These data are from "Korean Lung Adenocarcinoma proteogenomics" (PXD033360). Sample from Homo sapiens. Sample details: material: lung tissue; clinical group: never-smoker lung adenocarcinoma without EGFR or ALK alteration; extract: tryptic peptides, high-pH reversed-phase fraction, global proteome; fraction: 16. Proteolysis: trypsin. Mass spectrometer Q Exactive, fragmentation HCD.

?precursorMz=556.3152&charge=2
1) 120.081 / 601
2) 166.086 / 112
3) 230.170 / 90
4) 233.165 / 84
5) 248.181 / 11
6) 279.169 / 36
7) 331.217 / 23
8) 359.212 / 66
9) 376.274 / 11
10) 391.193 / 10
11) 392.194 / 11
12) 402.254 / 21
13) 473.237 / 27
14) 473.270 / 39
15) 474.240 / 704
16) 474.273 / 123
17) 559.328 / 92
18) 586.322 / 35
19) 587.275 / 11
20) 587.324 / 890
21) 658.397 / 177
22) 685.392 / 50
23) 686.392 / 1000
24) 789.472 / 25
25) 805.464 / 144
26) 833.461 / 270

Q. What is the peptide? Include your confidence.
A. (tmt)-EDLVFIF [almost certain]

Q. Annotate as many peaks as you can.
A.
120.081	Imm-F
166.086	y1
230.170	cleaved tag
279.169	y2
331.217	a1
359.212	b1
474.240	b2
559.328	a3
587.324	b3
658.397	a4
686.392	b4
805.464	a5
833.461	b5

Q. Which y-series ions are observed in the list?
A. y1 and y2.

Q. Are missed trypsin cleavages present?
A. Zero missed sites.

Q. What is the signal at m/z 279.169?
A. At m/z 279.169: y2, corresponding to the last 2 residues (IF), charge 1+.

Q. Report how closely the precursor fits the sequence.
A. Referenced to the computed m/z of 556.3155, the error is -0.5 ppm.